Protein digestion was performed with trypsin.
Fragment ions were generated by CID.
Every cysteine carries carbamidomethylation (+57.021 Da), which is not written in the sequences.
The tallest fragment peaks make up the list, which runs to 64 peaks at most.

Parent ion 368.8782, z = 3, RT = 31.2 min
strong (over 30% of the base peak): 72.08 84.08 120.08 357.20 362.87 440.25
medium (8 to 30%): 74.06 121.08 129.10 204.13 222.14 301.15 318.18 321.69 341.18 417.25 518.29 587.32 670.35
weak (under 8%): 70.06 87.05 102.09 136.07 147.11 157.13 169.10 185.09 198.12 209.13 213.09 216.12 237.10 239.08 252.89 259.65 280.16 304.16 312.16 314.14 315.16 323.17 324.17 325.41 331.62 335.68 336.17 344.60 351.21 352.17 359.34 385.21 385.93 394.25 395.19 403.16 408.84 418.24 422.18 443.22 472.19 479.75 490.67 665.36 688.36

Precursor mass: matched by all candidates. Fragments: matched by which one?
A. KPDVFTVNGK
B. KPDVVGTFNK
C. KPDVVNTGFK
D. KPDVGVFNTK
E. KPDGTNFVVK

Which one? A, KPDVFTVNGK.

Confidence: probable, 90%
Interpreted peaks: 74.06: y1++; 204.13: y2+; 318.18: y3+; 417.25: y4+; 209.13: y4++; 518.29: y5+; 259.65: y5++; 665.36: y6+; 341.18: b3+; 440.25: b4+; 587.32: b5+; 479.75: b9++; 129.10: y1-H2O+; 301.15: y3-NH3+; 323.17: b3-H2O+; 670.35: b6-H2O+; 335.68: b6-H2O++; 336.17: b6-NH3++; 385.21: b7-H2O++; 362.87: p-H2O+++; 185.09: PD-CO internal; 213.09: PD internal; 70.06: immonium P; 72.08: immonium V; 84.08: immonium K-NH3; 87.05: immonium N; 120.08: immonium F; 121.08: immonium F 13C